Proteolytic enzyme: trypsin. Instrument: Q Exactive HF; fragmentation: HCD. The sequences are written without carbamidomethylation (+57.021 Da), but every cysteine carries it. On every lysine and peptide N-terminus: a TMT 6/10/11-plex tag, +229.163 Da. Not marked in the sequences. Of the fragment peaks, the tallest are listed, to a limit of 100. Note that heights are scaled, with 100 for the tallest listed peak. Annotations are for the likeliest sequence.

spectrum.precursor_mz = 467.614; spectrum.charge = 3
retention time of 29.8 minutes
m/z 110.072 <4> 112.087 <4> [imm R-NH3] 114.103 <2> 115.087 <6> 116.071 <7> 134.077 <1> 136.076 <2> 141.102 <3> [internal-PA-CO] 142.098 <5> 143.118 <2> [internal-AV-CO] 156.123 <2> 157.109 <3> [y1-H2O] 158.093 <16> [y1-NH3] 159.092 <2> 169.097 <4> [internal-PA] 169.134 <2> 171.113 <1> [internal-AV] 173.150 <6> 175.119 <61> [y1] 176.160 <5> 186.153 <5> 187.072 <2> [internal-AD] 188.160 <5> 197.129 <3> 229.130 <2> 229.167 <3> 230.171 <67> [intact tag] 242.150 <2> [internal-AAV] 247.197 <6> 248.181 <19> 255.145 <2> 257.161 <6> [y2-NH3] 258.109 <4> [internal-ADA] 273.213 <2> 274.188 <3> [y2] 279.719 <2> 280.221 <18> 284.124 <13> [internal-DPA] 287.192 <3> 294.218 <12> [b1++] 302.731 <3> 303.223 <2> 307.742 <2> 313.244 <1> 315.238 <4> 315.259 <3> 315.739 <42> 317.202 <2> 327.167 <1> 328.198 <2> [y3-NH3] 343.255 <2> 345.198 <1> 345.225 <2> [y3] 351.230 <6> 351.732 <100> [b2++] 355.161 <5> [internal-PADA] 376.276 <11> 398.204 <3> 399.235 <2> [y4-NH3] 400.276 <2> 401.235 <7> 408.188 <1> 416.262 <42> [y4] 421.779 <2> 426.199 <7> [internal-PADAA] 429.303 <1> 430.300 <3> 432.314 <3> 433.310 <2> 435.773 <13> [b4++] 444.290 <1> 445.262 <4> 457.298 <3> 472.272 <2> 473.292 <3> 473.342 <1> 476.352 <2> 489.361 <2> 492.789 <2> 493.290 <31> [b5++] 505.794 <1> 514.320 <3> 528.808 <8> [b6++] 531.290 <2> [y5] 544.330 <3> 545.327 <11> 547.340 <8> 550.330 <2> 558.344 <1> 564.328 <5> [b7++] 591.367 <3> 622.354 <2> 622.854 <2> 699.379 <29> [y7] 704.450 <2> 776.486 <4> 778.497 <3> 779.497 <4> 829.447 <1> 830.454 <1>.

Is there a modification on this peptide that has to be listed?
None.

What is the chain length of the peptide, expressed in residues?
It has 9 residues.

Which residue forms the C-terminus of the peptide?
It is arginine (R).

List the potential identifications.
KDPADAAVR
Chance of being right: 0.99
Other possibilities: n/a

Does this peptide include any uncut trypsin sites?
Yes: after K1 (1 in all).

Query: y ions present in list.
y1, y2, y3, y4, y5 and y7.

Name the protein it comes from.
pyruvate carboxylase (EHUX00137_LOCUS17370, A0A7S3SBE0), residues 151 to 159; number of other genes with the same peptide: 3.

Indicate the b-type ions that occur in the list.
b1, b2, b4, b5, b6 and b7.